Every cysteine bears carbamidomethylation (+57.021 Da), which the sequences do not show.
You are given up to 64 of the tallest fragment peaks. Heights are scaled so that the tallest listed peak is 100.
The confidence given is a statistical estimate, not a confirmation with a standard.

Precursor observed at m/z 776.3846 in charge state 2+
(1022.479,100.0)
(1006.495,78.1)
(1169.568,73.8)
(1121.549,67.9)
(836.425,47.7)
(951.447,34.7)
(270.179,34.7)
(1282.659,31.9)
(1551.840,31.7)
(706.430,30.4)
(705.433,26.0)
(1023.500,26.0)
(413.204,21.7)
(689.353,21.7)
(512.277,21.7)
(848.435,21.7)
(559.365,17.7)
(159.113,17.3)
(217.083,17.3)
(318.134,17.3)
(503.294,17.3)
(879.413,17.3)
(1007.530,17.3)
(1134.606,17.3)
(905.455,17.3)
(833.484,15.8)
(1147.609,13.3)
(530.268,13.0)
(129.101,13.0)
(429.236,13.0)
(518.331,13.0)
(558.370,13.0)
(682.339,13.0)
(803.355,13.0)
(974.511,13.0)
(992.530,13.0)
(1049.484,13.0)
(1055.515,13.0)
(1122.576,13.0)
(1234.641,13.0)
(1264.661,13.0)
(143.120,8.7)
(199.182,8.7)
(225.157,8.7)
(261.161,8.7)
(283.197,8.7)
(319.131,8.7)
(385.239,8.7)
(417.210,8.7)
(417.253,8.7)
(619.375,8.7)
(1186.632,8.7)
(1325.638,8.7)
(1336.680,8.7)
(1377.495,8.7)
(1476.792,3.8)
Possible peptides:
1) TDTLVADFGESAIGR	50%
2) TDTIVADFGESAIGR	50%
Precursor neutral mass: 1550.755 Da
Assignments (first sequence): b2 (217.08) | b3 (318.13) | b4-H2O (413.20) | DTLV internal (429.24) | y5 (503.29) | b5-H2O (512.28) | y7 (689.35) | y8 (836.43) | y9 (951.45) | y10 (1022.48) | b10 (1049.48) | y11 (1121.55) | y12 (1234.64)

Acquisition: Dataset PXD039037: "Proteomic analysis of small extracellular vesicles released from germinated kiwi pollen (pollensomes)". Sample source (organism): Actinidia chinensis. Sample conditions: material: extracellular vesicles from pollen; treatment: germinated pollen; medium: germination medium (10% sucrose, boric acid, calcium nitrate). Proteins were subjected to digestion with trypsin. Which instrument? TripleTOF 6600.